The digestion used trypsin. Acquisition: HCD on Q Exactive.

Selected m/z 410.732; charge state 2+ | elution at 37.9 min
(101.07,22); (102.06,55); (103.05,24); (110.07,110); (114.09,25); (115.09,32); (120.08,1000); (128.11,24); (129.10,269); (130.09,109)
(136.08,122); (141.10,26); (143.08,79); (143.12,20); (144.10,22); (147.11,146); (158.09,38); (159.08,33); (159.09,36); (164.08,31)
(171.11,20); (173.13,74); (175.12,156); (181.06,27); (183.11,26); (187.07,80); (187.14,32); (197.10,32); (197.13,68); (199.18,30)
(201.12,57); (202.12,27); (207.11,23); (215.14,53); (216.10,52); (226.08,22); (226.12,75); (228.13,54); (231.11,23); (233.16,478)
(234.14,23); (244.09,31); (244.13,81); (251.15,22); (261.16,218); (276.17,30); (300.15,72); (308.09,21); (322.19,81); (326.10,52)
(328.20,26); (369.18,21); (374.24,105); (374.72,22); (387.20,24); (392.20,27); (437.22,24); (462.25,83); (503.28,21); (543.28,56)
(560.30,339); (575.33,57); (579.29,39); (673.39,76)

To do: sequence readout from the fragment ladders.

Neutral mass 819.449 Da (precursor m/z 410.732, 2+).

Reading from the C-terminal end, the y series starts at water plus a proton (19.018):
y1 147.11: +128.09 = K
y3 374.24: +227.13 = a gap, perhaps A + R, or L/I + N, or Q + V
y4 503.28: +129.04 = E
y6 673.39: +170.11 = a gap, perhaps A + V, or G + L/I
MH+ minus the last y ion: 147.07 = F

The b-ion series, read from the N-terminus, with a start of 1.007 (one proton):
b2 261.16: +260.15 = a gap, perhaps F + L/I
b 560.30: +299.14 = unidentified residues
Between the last b ion and the whole peptide (MH+ - H2O): 242.15 = a gap, perhaps E + L/I, or K + N

Joining the ladders at b 261.16 and y 673.39: 113.09 = L/I
Joining the ladders at b 261.16 and y 503.28: 57.02 = G
Joining the ladders at b 560.30 and y 374.24: 113.08 = L/I
Joining the ladders at b 560.30 and y 147.11: 114.05 = N

It matches FIGELNK, which is 819.449 Da by calculation. Caveat: nothing in these steps tells L from I.

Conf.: 0.99
Marked peaks: 102.06: imm. E, 120.08: imm. F, 129.10: y1-H2O, 130.09: y1-NH3, 143.12: int IG-CO, 147.11: y1, 159.08: int GE-CO, 171.11: int IG, 187.07: int GE, 228.13: int LN, 233.16: a2, 244.13: y2-NH3, 261.16: b2, 300.15: int IGE, 328.20: y6-H2O++, 374.24: y3, 503.28: y4, 543.28: y5-NH3, 560.30: b5, 673.39: y6